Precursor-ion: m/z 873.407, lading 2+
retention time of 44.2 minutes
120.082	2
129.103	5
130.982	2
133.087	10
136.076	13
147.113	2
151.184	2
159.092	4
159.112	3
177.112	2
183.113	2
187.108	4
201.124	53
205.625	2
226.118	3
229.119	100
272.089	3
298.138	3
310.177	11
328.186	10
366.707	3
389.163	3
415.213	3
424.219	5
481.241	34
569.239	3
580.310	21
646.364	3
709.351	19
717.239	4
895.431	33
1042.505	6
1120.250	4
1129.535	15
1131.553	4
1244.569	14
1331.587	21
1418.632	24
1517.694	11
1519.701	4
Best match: VEVSSDSFWEVGNYK [firm, 99%]
Formula: C79H112N18O27
Bond coverage: 13 of 14
Source protein: Protein kinase C and casein kinase substrate in neurons protein 2 (PACSIN2, Q9UNF0)
Precursor neutral mass: 1744.799 Da
Order not fixed by the main ion series: V1-E2
Ions assigned:
120.082 Imm-F
129.103 y1-H2O
136.076 Imm-Y
147.113 y1
159.092 Imm-W
159.112 internal-VS-CO
187.108 internal-VS
201.124 a2
229.119 b2
310.177 y2
328.186 b3
424.219 y3
481.241 y4
580.310 y5
709.351 y6
895.431 y7
1042.505 y8
1129.535 y9
1244.569 y10
1331.587 y11
1418.632 y12
1517.694 y13

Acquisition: Sample organism: Homo sapiens. Fragmented by HCD.